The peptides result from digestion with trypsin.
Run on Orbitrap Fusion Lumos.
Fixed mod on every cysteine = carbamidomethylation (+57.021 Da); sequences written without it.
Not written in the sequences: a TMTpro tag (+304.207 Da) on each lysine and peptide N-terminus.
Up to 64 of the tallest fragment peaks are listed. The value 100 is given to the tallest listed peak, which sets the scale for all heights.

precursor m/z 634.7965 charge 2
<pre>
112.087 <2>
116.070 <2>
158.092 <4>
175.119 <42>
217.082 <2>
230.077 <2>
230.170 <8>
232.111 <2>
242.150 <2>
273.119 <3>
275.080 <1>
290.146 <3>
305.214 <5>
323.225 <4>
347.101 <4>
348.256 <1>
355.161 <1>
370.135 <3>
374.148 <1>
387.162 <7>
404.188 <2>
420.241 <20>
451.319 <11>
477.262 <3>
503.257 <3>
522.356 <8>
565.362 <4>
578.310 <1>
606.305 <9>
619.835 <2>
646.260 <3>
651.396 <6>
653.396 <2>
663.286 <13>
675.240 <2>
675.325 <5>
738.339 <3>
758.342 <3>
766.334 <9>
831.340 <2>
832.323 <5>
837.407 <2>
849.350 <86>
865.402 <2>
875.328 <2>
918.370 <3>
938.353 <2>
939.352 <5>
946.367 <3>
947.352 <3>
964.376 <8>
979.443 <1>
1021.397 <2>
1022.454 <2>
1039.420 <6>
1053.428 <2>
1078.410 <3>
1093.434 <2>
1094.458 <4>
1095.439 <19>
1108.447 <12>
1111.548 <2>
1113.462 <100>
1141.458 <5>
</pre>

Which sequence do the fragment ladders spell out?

Taking the precursor at m/z 634.7965 with its charge of 2+, we get a neutral mass of 1267.578 Da.

The y ions, taken from the C-terminus, build up from water plus a proton (19.018):
y1 175.119: +156.101 = R
y2 290.146: +115.027 = D
y3 404.188: +114.042 = N
y4 503.257: +99.069 = V
y5 663.286: +160.029 = C(+57.02)
y? 849.350: +186.064 = a gap (could be W, or A + D, or E + G, in either order)
Subtract the last y ion from the whole peptide (MH+): 419.24 = perhaps D, after taking off the terminal +304.21

b ions in order from the N-terminus, measured from a proton (1.007):
b1 420.241: +419.234 = perhaps D, after taking off the terminal +304.21
b2 477.262: +57.021 = G
b3 606.305: +129.043 = E
b4 766.334: +160.029 = C(+57.02)
b5 865.402: +99.068 = V
b6 979.443: +114.041 = N
Mass difference, last b ion to MH+ minus H2O: 271.13 = a gap (could be D + R, in either order)

Together the steps give [419.234 Da]GECVNDR, with each open stretch written as its mass.

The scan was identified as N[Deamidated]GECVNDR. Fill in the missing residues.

[TMTpro]-N[Deamidated] accounts for the 419.234 gap (calc. 419.234).
Calculated mass 1267.579 Da; observed 1267.578 Da.

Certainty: 99%
Fragment matches: 112.087: immonium R-NH3 | 158.092: y1-NH3 | 175.119: y1 | 230.077: internal ND | 273.119: y2-NH3 | 290.146: y2 | 305.214: whole tag | 347.101: internal GEC | 374.148: internal CVN | 387.162: y3-NH3 | 404.188: y3 | 420.241: b1 | 477.262: b2 | 503.257: y4 | 578.310: a3 | 606.305: b3 | 646.260: y5-NH3 | 663.286: y5 | 738.339: a4 | 766.334: b4 | 831.340: y7-H2O | 832.323: y7-NH3 | 837.407: a5 | 849.350: y7 | 865.402: b5 | 979.443: b6